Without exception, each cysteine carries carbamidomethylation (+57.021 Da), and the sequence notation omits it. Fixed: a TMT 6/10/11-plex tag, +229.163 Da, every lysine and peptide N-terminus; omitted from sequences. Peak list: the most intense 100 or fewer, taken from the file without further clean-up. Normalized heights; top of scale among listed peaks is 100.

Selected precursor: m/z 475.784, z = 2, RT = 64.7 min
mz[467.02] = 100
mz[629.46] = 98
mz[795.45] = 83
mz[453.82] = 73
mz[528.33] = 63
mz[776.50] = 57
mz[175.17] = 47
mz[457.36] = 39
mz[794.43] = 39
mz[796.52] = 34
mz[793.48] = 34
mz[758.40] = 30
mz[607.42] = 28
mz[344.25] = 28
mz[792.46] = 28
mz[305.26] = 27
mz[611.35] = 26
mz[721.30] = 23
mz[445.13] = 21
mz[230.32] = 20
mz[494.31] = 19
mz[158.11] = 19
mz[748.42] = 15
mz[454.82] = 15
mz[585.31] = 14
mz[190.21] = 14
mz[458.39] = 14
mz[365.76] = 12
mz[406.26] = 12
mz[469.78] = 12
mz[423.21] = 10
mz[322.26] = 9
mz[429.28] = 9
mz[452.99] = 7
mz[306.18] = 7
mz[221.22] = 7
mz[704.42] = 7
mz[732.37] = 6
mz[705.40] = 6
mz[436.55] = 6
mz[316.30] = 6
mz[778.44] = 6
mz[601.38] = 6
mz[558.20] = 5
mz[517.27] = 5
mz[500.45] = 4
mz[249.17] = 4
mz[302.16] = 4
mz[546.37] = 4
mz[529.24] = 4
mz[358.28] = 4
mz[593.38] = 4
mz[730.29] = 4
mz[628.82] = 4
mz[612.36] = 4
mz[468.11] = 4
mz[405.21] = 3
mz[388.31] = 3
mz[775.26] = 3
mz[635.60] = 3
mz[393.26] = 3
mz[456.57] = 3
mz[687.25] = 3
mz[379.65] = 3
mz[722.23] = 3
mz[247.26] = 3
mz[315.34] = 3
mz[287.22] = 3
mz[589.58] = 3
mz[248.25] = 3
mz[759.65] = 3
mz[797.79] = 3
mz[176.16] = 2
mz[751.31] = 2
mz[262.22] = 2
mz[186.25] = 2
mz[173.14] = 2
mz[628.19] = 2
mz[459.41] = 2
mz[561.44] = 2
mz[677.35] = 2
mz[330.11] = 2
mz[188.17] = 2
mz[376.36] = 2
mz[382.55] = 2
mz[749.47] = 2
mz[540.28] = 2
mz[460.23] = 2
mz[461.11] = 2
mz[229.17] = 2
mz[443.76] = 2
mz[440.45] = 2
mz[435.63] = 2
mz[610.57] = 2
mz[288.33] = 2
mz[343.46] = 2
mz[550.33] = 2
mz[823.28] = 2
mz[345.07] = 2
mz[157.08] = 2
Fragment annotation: 467.02 precursor-H2O^2; 629.46 b5; 776.50 b6; 175.17 y1; 457.36 b3; 607.42 y5; 344.25 b2; 305.26 y2-NH3; 611.35 b5-H2O; 494.31 y4; 158.11 y1-NH3; 458.39 b3+i; 322.26 y2; 429.28 a3; 316.30 a2; 612.36 b5-H2O+i; 393.26 y3; 287.22 b1
Top candidate: GGLTAFR - near certain, 98%
Elemental formula: C40[13C]4H72N11[15N]O11 | Explained intensity: 41% | Bonds covered: 6 of 6 | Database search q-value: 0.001 | Source protein: Tyrosine specific protein phosphatases domain-containing protein (PAPYR_9487, A0ABQ8U9W5) | Precursor neutral mass: 949.553 Da | Order not shown by the fragments: none

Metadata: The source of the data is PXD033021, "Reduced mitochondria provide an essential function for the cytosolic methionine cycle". Taxon: Paratrimastix pyriformis. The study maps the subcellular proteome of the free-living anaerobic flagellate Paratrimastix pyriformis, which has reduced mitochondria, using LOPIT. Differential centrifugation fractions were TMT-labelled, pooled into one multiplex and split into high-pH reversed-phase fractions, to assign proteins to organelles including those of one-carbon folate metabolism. Sample details: material: cells; tmt channels: differential centrifugation subcellular fractions (LOPIT). The digesting enzyme was trypsin. Instrument: Orbitrap Fusion (fragmentation by CID). Expect fragment mass errors of up to 0.5 m/z.